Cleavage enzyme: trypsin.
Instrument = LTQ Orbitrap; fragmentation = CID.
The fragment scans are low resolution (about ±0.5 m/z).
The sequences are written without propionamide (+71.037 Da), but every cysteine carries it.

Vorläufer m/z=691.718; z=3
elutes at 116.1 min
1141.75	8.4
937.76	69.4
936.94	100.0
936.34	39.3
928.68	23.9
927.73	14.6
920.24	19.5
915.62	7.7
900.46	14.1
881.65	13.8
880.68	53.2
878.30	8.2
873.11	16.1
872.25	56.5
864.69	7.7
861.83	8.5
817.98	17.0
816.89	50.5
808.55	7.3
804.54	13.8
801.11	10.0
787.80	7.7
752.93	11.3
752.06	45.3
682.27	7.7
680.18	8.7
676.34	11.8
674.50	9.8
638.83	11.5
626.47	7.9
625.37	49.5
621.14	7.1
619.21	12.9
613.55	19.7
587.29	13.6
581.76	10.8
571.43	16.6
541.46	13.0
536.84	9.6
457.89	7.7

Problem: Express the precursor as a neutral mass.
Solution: Evaluating 3 × (m/z − 1.00728) gives 2072.132 Da.

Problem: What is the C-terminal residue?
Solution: Lysine, K.

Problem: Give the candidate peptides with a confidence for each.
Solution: SLLQETLDKIQKIDETAK
Est. probability: 99%

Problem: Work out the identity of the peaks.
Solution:
571.43	b5 or b10^2
587.29	y10^2
625.37	y16^3
676.34	y6
752.06	y13^2
804.54	y7
816.89	y14^2
878.30	b15^2
880.68	y15^2
900.46	b8
915.62	y8-NH3
936.94	y16^2
1141.75	b10

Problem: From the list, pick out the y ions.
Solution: y6, y7, y10, y13, y14, y15 and y16.